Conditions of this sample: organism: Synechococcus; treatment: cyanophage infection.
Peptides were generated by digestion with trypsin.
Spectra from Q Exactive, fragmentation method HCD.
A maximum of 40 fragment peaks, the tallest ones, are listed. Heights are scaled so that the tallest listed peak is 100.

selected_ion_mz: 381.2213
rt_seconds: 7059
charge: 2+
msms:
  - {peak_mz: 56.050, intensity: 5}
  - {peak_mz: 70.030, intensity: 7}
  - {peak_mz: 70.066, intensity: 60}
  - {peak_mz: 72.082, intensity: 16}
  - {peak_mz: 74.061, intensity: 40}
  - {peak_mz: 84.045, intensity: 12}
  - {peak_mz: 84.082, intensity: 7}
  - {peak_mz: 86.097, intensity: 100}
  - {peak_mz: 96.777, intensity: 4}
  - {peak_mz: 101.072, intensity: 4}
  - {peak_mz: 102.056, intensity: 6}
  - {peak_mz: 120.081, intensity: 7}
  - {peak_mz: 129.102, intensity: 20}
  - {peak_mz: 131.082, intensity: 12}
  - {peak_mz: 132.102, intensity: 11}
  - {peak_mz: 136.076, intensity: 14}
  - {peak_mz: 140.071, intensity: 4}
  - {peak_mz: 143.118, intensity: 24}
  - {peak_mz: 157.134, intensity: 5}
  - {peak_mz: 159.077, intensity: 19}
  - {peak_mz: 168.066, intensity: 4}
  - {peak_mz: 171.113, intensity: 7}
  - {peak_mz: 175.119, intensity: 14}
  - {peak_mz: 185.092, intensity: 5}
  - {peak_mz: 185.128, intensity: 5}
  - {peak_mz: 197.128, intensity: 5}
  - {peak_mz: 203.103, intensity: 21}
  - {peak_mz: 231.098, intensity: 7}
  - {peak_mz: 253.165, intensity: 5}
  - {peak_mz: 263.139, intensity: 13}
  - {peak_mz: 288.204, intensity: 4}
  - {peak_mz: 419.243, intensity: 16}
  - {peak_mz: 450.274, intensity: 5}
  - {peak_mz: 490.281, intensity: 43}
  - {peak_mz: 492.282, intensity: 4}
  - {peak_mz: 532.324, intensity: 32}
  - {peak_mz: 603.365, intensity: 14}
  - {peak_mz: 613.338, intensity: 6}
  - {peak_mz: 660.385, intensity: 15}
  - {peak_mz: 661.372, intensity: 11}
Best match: TGIAPFR, very high
Modified residues: none
Calculated mass: 760.4232 Da
Precursor error: +6.4 ppm
Intensity explained: 62%
Cleavages seen: 5 of 6
Measured neutral mass: 760.428 Da
Specificity: one end was not made by the enzyme
Order not shown by the fragments: P5-F6
Peak assignments: y1 = 175.119 | y3 = 419.243 | y4 = 490.281 | y5 = 603.365 | y6 = 660.385 | b2 = 159.077 | a1 = 74.061 | a2 = 131.082 | int GI-CO = 143.118 | int IA-CO = 157.134 | int GI = 171.113 | int IA = 185.128 | imm(P) = 70.066 | imm(L/I) = 86.097 | imm(F) = 120.081